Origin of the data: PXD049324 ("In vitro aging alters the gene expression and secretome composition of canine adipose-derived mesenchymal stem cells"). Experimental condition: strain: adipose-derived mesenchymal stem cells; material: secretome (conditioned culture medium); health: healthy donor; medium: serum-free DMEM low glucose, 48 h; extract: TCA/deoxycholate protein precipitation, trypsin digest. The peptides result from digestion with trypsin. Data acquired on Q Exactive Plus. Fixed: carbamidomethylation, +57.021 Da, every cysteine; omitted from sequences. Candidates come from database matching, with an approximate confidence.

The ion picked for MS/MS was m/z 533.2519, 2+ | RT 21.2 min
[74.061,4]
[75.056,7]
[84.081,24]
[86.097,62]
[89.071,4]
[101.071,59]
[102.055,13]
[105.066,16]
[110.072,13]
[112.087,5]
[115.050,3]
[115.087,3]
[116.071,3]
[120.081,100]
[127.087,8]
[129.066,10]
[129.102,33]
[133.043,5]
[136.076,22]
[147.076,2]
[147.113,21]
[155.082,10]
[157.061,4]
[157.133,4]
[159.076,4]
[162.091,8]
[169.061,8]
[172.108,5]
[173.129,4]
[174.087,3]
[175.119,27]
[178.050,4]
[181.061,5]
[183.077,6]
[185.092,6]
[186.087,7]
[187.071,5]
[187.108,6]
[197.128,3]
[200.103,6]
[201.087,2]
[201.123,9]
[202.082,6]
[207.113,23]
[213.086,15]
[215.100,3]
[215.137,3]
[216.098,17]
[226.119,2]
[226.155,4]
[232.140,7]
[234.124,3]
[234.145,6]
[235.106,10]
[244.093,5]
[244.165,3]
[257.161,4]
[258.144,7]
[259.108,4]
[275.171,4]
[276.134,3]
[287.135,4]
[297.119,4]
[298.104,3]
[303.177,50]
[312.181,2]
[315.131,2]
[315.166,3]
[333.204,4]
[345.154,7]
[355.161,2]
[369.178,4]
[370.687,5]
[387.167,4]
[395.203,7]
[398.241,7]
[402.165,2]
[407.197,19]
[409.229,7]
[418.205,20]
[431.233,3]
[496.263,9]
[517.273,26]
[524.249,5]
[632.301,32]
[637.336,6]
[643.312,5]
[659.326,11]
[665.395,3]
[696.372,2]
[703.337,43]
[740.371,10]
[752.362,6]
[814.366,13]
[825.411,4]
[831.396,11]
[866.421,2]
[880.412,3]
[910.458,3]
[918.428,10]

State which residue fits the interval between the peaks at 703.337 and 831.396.
Gap: 128.059 | Match: glutamine (Q) | Residue mass: 128.059

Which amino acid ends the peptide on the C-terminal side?
R (arginine).

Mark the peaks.
101.07 (Q immonium), 112.09 (R-NH3 immonium), 120.08 (F immonium), 175.12 (y1), 207.11 (a2), 232.14 (y2), 235.11 (b2), 244.09 (internal-DAG), 287.14 (internal-SQA), 303.18 (y3), 345.15 (b3-H2O), 407.20 (y8-H2O++), 418.21 (y4), 517.27 (y5), 524.25 (precursor-H2O++), 632.30 (y6), 703.34 (y7), 814.37 (y8-NH3), 831.40 (y8), 918.43 (y9)

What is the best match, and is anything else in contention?
FSQADVDAGR
P(correct): 0.99
Could also be: none
Apparently also in the isolation window: GEAGSPGIPGPK (2+, m/z 533.78): 147.11 (y1), 187.07 (b2), 244.17 (y2), 315.13 (b4), 398.24 (y4), 402.17 (b5), 665.40 (y7)